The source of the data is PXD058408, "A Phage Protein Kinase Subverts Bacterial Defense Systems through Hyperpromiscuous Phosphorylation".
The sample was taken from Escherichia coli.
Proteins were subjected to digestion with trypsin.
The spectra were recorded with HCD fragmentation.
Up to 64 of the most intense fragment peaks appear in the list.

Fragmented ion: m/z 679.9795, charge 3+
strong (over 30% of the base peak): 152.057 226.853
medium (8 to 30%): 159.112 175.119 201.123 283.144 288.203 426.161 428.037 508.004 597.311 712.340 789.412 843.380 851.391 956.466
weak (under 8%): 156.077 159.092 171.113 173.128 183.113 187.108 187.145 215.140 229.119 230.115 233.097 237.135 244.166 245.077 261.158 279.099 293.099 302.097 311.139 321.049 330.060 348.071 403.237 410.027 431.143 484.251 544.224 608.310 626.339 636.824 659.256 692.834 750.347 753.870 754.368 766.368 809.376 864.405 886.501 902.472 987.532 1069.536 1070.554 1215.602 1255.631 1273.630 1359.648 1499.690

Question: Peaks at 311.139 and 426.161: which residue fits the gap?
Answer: Difference 115.022, in line with aspartate (D) (residue mass 115.027).

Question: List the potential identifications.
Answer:
#1 FYDIDEGEILMDGHDLR, probability 99%

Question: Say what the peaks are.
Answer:
| m/z | ion |
|---|---|
| 175.12 | y1+ |
| 288.20 | y2+ |
| 403.24 | y3+ |
| 597.31 | y5+ |
| 712.34 | y6+ |
| 843.38 | y7+ |
| 956.47 | y8+ |
| 1069.54 | y9+ |
| 1255.63 | y11+ |
| 692.83 | y12++ |
| 1499.69 | y13+ |
| 750.35 | y13++ |
| 864.41 | y15++ |
| 311.14 | b2+ |
| 426.16 | b3+ |
| 283.14 | a2+ |
| 302.10 | int DEG |
| 431.14 | int DEGE |

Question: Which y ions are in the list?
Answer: y1, y2, y3, y5, y6, y7, y8, y9, y11, y12, y13 and y15.

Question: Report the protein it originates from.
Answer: ATP-dependent lipid A-core flippase (msbA, P60753), residues 392 to 408.

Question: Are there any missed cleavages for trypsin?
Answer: No, none.